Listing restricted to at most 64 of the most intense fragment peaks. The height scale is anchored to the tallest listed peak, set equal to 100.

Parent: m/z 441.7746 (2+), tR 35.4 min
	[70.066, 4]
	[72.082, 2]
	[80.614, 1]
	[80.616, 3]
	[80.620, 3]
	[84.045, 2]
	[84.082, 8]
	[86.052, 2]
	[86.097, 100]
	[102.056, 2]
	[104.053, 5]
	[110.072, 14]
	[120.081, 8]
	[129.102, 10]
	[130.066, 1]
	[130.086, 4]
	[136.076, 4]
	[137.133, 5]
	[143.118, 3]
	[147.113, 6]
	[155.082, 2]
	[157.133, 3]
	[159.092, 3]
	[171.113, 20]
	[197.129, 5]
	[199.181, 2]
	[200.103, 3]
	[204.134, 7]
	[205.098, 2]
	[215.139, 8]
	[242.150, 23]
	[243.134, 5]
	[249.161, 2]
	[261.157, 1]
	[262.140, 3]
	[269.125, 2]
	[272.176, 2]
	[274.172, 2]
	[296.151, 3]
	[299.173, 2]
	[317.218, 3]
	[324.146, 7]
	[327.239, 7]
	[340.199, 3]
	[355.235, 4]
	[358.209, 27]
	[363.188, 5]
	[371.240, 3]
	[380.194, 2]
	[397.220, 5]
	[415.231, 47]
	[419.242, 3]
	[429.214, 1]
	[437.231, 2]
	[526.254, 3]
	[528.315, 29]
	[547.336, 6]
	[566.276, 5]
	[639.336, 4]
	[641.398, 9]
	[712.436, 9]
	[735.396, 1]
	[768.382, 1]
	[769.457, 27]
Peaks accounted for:
147.113  y1
204.134  y2
261.157  y3
358.209  y4
415.231  y5
528.315  y6
641.398  y7
712.436  y8
769.457  y9
171.113  b2
242.150  b3
355.235  b4
129.102  y1-H2O
130.086  y1-NH3
340.199  y4-H2O
143.118  a2
327.239  a4
155.082  internal GP
269.125  internal GPGG
70.066  imm(P)
84.082  imm(K-NH3)
86.097  imm(L/I)
Plausible peptides:
1. IGALIGPGGK	near certain
Molecular formula: C40H71N11O11
Theoretical neutral mass: 881.5335 Da
Error: +1.4 ppm
Share of listed intensity explained: 70%
Backbone bonds with an ion: 9 of 9
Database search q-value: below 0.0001
Residues whose order the peaks leave open: none
Apparently also in the isolation window: LELYTDK [z=2] - b2 243.134, y2 262.140, y3 363.188, y4 526.254, y5 639.336, y6 768.382

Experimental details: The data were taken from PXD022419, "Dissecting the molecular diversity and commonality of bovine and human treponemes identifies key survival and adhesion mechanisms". Recorded for this sample: organism: Treponema phagedenis; material: cell pellet. Peptides were produced with trypsin as the protease. MS used: Q Exactive.